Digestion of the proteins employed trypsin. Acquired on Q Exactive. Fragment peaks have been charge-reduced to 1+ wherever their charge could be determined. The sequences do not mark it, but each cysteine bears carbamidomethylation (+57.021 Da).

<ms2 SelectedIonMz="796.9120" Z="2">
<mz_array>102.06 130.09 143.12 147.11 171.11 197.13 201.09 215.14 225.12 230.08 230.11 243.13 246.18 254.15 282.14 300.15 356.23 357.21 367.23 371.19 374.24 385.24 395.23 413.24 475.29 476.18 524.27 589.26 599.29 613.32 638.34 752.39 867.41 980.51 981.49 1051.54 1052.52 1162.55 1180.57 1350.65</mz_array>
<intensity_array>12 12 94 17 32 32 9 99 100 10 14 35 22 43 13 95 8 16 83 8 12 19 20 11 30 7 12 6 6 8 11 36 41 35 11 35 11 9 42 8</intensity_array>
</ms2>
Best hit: AVEIAEEEYVQKGK
Estimated confidence: likely
Also possible: AVEIEAEEYVQKGK - long shot
These differ by one swap of neighbours.
Ions assigned under the best match: y1 = 147.11; y8 = 980.51; y10 = 1180.57; b2 = 171.11; b3 = 300.15; b4 = 413.24; b6 = 613.32; y1-NH3 = 130.09; y10-H2O = 1162.55; y11-H2O^2 = 638.34; y13-H2O^2 = 752.39; b3-H2O = 282.14; b4-H2O = 395.23; a2 = 143.12; a4 = 385.24; internal VQK = 356.23; imm(E) = 102.06